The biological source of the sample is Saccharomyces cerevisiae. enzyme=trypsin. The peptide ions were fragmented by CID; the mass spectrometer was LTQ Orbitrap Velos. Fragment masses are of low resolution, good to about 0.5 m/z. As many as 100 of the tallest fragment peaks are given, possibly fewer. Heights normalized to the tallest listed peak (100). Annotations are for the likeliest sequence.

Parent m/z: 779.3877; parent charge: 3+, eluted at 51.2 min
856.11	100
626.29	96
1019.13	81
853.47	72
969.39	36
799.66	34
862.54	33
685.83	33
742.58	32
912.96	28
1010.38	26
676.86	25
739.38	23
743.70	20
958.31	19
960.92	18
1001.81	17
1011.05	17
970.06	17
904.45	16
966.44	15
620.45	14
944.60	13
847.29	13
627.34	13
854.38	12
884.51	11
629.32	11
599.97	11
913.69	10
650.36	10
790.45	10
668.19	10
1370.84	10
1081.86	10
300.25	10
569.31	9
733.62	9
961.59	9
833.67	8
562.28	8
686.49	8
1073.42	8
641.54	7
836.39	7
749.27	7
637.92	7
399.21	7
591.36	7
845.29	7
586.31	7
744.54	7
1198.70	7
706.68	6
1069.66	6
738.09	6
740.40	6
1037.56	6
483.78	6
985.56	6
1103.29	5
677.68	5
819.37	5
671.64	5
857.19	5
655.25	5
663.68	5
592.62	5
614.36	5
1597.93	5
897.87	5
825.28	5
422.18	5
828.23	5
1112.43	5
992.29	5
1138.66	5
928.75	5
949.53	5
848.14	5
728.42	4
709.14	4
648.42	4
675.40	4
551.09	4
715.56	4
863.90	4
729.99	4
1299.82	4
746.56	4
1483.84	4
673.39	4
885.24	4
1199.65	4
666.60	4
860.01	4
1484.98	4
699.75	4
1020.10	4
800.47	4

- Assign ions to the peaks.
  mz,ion
422.18,y3 +SC(+57.02)R
569.31,y4 +M(+15.99)
626.29,y5 +G
739.38,y6 +I
853.47,y7 +N
966.44,y8 +I
1037.56,y9 +A
1138.66,y10 +T
862.54,y15^2
912.96,y16^2 +T
969.39,y17^2 +L
1019.13,y18^2 +V
300.25,b2 +IW
399.21,b3 +V
1069.66,b9
1198.70,b10 +E
599.97,b10^2
1299.82,b11 +T
650.36,b11^2
1370.84,b12 +A
685.83,b12^2
1483.84,b13 +I
742.58,b13^2
1597.93,b14 +N
799.66,b14^2
856.11,b15^2 +I
884.51,b16^2 +G
958.31,b17^2 +M(+15.99)
1001.81,b18^2 +S
1081.86,b19^2 +C(+57.02)
836.39,y7-NH3
676.86,b12-H2O^2
733.62,b13-H2O^2
790.45,b14-H2O^2
847.29,b15-H2O^2
1010.38,y18-H2O^2 or y18-NH3^2
627.34,y5 M+1
740.40,y6 M+1
854.38,y7 M+1
1199.65,b10 M+1
1484.98,b13 M+1

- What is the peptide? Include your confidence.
  IWVLTGDRQETAINIGM(+15.99)SC(+57.02)R
Confidence in the match: very strong, 99%
Competing matches: none